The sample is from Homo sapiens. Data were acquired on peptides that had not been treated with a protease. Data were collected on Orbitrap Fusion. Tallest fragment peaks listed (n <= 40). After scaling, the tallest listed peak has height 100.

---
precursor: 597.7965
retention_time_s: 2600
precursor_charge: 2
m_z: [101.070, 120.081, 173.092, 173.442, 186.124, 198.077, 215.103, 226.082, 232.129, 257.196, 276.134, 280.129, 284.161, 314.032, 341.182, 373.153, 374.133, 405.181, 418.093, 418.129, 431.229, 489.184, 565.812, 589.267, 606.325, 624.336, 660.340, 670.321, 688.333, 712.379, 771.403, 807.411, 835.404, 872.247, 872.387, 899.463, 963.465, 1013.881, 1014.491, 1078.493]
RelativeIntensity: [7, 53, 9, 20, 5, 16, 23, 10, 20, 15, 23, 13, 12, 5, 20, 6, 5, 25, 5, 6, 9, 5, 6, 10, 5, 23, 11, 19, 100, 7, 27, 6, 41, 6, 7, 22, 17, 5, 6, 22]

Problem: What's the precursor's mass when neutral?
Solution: Take the m/z, subtract 1.00728, multiply what remains by 2, and you get 1193.578 Da.

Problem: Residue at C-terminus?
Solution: Valine, i.e. V.

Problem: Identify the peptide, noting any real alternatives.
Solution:
  KEM(+15.99)PSVFQNV	99%

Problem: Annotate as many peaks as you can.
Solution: immonium Q at 101.07, immonium F at 120.08, y2-NH3 at 215.10, y2 at 232.13, internal FQ at 276.13, internal PSV at 284.16, b3-CH4SO at 341.18, b3 at 405.18, internal PSVF at 431.23, b5 at 589.27, y5 at 606.33, b6-CH4SO at 624.34, a6 at 660.34, b6-H2O at 670.32, b6 at 688.33, b7-CH4SO at 771.40, a7 at 807.41, b7 at 835.40, b8-CH4SO at 899.46, b8 at 963.47

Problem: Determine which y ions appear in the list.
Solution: y2 and y5.

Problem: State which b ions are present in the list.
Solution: b3, b5, b6, b7 and b8.

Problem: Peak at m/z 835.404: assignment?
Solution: It is b7 at m/z 835.404: the first 7 residues (KEMPSVF), charge 1+.